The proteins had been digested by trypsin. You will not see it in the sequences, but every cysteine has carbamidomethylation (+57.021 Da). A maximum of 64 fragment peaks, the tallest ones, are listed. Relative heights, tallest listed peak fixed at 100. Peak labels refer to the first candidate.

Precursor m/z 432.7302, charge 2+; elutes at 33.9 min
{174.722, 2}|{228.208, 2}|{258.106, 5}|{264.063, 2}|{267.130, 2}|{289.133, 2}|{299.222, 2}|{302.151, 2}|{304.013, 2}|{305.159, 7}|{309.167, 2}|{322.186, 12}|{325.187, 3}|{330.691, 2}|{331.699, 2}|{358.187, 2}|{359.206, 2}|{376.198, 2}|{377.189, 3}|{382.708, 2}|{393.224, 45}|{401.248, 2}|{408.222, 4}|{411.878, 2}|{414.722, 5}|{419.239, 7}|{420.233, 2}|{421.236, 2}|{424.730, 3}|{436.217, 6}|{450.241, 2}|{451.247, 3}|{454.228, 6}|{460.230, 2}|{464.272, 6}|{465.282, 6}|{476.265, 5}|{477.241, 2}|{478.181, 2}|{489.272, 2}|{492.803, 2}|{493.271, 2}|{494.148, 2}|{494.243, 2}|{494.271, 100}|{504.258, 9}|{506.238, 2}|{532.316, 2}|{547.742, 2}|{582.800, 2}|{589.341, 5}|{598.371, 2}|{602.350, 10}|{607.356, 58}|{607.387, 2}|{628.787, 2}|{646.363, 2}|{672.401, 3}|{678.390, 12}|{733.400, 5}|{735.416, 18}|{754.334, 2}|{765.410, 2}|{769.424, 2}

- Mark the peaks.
  494.27 = y_4, 607.36 = y_5, 393.22 = y_3, 735.42 = y_7, 678.39 = y_6, 322.19 = y_2, 305.16 = y_2-NH3, 454.23 = b_5-H2O, 258.11 = b_3, 589.34 = y_5-H2O, 476.27 = y_4-H2O, 359.21 = y_7-H2O++, 376.20 = y_3-NH3, 330.69 = y_6-H2O++, 477.24 = y_4-NH3

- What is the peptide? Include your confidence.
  {"EGALTAFR": 0.99}

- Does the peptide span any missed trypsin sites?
  The peptide contains none.

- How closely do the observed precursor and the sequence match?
  The mass error is -4.9 ppm, as the calculated m/z is 432.7323.

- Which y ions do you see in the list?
  y2, y3, y4, y5, y6 and y7.

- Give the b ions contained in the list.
  b3.